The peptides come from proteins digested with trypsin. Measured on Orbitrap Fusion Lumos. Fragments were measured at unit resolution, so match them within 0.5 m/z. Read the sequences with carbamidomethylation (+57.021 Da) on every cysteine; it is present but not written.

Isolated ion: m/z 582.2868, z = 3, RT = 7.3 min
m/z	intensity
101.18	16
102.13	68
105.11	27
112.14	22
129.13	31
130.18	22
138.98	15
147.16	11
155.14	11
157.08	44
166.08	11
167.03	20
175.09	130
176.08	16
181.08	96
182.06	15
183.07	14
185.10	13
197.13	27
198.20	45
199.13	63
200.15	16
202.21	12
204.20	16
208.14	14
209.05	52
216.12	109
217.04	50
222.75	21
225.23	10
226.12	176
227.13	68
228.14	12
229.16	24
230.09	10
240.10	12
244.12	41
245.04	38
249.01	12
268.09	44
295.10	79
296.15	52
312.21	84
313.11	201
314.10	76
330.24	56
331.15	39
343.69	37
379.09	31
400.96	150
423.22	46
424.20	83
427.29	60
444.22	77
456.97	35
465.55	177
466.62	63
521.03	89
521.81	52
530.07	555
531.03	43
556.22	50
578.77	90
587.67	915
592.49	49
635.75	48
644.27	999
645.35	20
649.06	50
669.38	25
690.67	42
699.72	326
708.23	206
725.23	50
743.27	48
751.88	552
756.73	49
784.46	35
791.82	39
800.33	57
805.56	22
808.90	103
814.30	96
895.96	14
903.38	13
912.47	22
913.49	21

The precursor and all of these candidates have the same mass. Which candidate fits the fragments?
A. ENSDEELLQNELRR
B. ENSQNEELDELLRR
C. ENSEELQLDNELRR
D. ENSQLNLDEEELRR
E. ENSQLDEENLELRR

E - ENSQLDEENLELRR. Matched b and y ions: 10 for A, 13 for B, 11 for C, 12 for D and 16 for E.

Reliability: 0.98
Interpreted peaks: 175.09 -> y1+ +R; 444.22 -> y3+ +LR; 400.96 -> y6++ +NLE; 465.55 -> y7++ +E; 587.67 -> y9++ +DE; 644.27 -> y10++ +L; 751.88 -> y12++ +SQ; 808.90 -> y13++ +N; 244.12 -> b2+ +EN; 427.29 -> y3-NH3+; 226.12 -> b2-H2O+; 102.13 -> a1+; 216.12 -> a2+; 313.11 -> b3-H2O+ or y2-H2O+; 521.03 -> y8-H2O++ or b9-H2O++; 530.07 -> y8++ or b9++; 708.23 -> y11++ or b12++